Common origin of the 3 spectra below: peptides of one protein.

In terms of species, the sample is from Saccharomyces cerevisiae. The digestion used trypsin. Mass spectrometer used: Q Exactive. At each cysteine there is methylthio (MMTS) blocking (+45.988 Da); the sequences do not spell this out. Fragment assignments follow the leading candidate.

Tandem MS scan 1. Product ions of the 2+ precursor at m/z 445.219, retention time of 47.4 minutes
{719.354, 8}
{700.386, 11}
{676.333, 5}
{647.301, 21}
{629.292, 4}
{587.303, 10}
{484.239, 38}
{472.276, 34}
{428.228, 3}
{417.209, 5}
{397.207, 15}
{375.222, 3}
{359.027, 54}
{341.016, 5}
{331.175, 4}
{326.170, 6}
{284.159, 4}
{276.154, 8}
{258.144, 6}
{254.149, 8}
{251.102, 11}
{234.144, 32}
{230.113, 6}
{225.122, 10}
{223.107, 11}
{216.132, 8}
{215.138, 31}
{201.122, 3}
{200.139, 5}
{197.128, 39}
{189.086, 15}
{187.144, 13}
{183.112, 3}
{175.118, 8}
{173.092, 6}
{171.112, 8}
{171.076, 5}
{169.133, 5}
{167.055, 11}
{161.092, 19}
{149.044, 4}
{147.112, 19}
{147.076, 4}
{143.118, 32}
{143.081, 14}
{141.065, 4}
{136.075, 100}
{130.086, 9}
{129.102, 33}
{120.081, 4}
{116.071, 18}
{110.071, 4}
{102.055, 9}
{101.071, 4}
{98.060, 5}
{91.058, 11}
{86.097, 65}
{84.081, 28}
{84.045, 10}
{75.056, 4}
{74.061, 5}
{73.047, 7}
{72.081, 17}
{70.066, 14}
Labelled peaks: 147.11 y1; 234.14 y2; 397.21 y3; 484.24 y4; 647.30 y5; 129.10 y1-18; 130.09 y1-17; 216.13 y2-18; 629.29 y5-18; 225.12 b2-18; 102.06 a1; 215.14 a2; 84.05 imm(E-18); 84.08 imm(K-17); 86.10 imm(L/I); 136.08 imm(Y)
Assignment: ELYSYSK - very high

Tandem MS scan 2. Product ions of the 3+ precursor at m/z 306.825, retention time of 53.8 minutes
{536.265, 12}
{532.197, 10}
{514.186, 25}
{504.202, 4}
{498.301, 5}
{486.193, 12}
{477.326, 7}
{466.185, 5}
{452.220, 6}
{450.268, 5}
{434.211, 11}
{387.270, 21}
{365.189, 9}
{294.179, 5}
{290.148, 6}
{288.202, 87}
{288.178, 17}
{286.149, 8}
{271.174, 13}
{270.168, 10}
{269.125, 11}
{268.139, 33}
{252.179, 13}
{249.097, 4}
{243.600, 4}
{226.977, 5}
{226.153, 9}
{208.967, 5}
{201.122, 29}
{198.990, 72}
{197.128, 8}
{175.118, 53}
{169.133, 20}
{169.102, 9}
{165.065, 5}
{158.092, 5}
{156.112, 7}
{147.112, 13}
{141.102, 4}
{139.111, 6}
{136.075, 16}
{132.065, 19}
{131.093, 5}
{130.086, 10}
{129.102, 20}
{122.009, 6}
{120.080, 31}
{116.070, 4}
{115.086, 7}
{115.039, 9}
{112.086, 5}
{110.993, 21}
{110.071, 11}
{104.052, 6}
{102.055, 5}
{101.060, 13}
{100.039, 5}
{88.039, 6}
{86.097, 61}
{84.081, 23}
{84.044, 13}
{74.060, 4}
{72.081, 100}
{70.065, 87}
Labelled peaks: 175.12 y1; 288.20 y2; 387.27 y3; 536.27 y4; 286.15 b2; 532.20 b4; 158.09 y1-17; 271.17 y2-17; 268.14 b2-18; 269.13 b2-17; 365.19 b3-18; 514.19 b4-18; 102.06 a1; 504.20 a4; 70.07 imm(P); 72.08 imm(V); 84.04 imm(E-18); 86.10 imm(L/I); 112.09 imm(R-17)
Assignment: ERPCVLR - very high

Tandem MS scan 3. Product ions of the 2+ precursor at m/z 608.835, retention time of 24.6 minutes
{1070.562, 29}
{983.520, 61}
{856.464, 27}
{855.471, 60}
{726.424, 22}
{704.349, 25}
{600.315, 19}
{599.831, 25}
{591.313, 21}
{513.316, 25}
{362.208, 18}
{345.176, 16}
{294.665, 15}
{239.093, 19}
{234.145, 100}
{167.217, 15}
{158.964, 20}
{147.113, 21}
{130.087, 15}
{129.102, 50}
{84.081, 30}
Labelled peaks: 147.11 y1; 234.15 y2; 362.21 y3; 704.35 y6; 513.32 b4; 726.42 b6; 855.47 b7; 983.52 b8; 1070.56 b9; 129.10 y1-18; 130.09 y1-17; 345.18 y3-17; 599.83 precursor-18^2; 600.32 precursor-17^2; 84.08 imm(K-17)
Assignment: RKIDVNEQSK - very high

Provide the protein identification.
Multifunctional tryptophan biosynthesis protein (TRP3, P00937).

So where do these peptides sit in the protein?
RKIDVNEQSK (224-233), ERPCVLR (336-342), ELYSYSK (377-383).

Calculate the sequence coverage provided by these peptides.
5% of the sequence (24 out of 484 residues).